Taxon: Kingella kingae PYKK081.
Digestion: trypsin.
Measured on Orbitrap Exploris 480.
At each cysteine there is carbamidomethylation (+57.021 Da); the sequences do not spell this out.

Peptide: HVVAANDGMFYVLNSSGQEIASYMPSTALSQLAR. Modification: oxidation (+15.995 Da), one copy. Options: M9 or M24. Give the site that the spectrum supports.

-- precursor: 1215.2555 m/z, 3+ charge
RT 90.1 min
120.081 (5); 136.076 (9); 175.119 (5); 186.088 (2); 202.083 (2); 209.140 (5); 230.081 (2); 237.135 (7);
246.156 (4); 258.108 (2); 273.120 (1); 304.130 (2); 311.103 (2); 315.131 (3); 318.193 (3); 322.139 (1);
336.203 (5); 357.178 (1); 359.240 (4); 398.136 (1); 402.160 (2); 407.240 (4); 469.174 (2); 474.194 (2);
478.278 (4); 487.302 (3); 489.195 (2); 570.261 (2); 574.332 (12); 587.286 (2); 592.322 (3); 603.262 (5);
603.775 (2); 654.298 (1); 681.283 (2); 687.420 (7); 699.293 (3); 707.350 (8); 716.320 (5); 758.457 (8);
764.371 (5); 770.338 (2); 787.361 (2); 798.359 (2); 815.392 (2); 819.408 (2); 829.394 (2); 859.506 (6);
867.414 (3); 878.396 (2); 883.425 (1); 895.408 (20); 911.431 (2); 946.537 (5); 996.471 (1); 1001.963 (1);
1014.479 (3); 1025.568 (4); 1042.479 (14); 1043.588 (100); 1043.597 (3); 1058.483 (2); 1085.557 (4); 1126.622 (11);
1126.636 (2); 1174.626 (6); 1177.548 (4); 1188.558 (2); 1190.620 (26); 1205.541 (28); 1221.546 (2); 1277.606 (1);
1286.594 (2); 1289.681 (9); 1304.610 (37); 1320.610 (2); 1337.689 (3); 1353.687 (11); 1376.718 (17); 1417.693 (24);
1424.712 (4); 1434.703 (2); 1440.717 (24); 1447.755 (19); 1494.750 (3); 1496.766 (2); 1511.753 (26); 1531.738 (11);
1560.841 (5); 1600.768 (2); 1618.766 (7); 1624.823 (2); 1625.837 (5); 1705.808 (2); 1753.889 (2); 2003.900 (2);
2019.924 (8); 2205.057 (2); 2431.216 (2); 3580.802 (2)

Answer: M24 (HVVAANDGMFYVLNSSGQEIASYM(+15.99)PSTALSQLAR). y11 at 1190.620, b11 at 1205.541 and b12 at 1304.610 will fit M24 but will not fit M9.

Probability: 99%
Identified fragments:
m/z 1043.588: y10
m/z 1304.610: b12
m/z 1205.541: b11
m/z 1190.620: y11
m/z 1511.753: y14
m/z 1440.717: y13
m/z 1417.693: b13
m/z 895.408: b9
m/z 1447.755: y14-CH4SO
m/z 1376.718: y13-CH4SO
m/z 1042.479: b10
m/z 574.332: y5
m/z 1126.622: y11-CH4SO
m/z 1353.687: y12
m/z 1531.738: b14
m/z 136.076: imm(Y)
m/z 1289.681: y12-CH4SO
m/z 707.350: b7
m/z 758.457: y7
m/z 2019.924: b19
m/z 687.420: y6
m/z 1618.766: b15
m/z 237.135: b2
m/z 859.506: y8
m/z 175.119: y1
m/z 1560.841: y15-CH4SO
m/z 120.081: imm(F)
m/z 764.371: b8
m/z 336.203: b3
m/z 946.537: y9
m/z 209.140: a2
m/z 246.156: y2
m/z 407.240: b4
m/z 1025.568: y10-H2O
m/z 478.278: b5
m/z 1177.548: a11
m/z 359.240: y3
m/z 318.193: b3-H2O
m/z 592.322: b6
m/z 487.302: y4
m/z 315.131: GQE internal
m/z 867.414: a9
m/z 1014.479: a10
m/z 1753.889: y16
m/z 258.108: QE internal
m/z 304.130: ASY-H2O internal
m/z 186.088: AN internal
m/z 402.160: SGQE internal
m/z 1705.808: b16
m/z 1286.594: b12-H2O
m/z 469.174: ASYM(+15.99) internal
m/z 202.083: NS internal
m/z 1600.768: b15-H2O
m/z 273.120: SGQ internal
m/z 357.178: PSTA internal
m/z 322.139: ASY internal
m/z 398.136: SYM(+15.99) internal